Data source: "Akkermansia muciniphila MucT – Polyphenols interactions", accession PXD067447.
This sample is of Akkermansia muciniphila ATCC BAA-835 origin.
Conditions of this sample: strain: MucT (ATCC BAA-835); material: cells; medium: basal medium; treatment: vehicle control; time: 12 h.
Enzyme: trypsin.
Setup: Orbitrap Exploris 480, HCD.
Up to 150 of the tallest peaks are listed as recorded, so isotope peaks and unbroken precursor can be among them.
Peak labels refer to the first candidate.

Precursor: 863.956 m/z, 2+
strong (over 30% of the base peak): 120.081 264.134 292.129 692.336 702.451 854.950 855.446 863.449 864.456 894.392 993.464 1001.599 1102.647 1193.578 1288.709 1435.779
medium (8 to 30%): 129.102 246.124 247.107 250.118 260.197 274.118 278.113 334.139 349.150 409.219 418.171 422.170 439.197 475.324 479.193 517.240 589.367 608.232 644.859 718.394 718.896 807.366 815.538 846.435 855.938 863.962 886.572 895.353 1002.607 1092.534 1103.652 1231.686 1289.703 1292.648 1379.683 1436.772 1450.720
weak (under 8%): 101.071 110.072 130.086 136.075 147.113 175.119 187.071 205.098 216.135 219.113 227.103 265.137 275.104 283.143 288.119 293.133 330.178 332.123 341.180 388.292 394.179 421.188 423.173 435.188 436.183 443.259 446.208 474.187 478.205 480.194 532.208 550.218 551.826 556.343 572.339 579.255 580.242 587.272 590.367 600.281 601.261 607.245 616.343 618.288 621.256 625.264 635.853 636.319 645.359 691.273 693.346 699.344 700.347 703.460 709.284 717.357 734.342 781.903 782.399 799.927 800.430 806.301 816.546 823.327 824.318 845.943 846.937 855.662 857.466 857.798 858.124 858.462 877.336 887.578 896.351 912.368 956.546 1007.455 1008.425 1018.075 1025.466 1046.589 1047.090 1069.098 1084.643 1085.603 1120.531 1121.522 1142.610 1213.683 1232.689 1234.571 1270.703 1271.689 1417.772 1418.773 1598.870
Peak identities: 854.950 parent-H2O++, 855.446 parent-H2O++ isotope, 264.134 a2, 1288.709 y12, 1102.647 y10, 1435.779 y13, 702.451 y6, 292.129 b2, 1001.599 y9, 120.081 Imm-F, 589.367 y5, 886.572 y8, 1436.772 y13 isotope, 1289.703 y12 isotope, 718.394 y13++, 422.170 b3-NH3, 815.538 y7, 1103.652 y10 isotope, 439.197 b3, 479.193 b4-NH3, 274.118 b2-H2O, 129.102 y1-H2O, 1231.686 y11, 475.324 y4, 718.896 y13++ isotope, 334.139 internal FGE, 895.353 b8-NH3, 644.859 y12++, 608.232 b5-NH3, 1002.607 y9 isotope, 260.197 y2, 187.071 internal GE, 443.259 internal INSK, 421.188 b3-H2O, 147.113 y1, 887.578 y8 isotope, 136.075 Imm-Y, 782.399 b14-H2O++ isotope, 1007.455 b9-H2O, 781.903 b14-H2O++, 703.460 y6 isotope, 1008.425 b9-NH3, 1232.689 y11 isotope, 388.292 y3, 709.284 b6-NH3, 799.927 y14++, 645.359 y12++ isotope, 823.327 b7-H2O, 590.367 y5 isotope, 478.205 b4-H2O, 288.119 internal GET, 1120.531 b10-H2O, 216.135 internal SK, 101.071 a1, 1271.689 y12-NH3, 551.826 y10++, 265.137 a2 isotope, 1270.703 y12-H2O, 275.104 b2-NH3, 1025.466 b9, 205.098 internal FG, 1234.571 b11-H2O, 635.853 y12-H2O++, 625.264 b5, 130.086 y1-NH3, 1418.773 y13-H2O isotope, 616.343 y11++, 800.430 y14++ isotope, 423.173 b3-NH3 isotope, 572.339 y5-NH3, 330.178 internal NSK, 816.546 y7 isotope, 1084.643 y10-H2O, 896.351 b8-NH3 isotope, 912.368 b8, 1417.772 y13-H2O, 293.133 b2 isotope, 435.188 internal FGET, 1213.683 y11-H2O, 480.194 b4-NH3 isotope
Peptide call: QYFGETDAIINSKIK (confidence 99%)
Calculated mass: 1725.8938 Da; Protein's organism: Akkermansia muciniphila; Measured neutral mass: 1725.897 Da
Likely interfering peptide: NYASVTVVSDPADYAR [z=2] - 175.119 y1, 278.113 b2, 349.150 b3, 409.219 y3, 436.183 b4, 692.336 y6, 807.366 y7, 894.392 y8, 993.464 y9, 1092.534 y10, 1193.578 y11, 1292.648 y12, 1379.683 y13, 1450.720 y14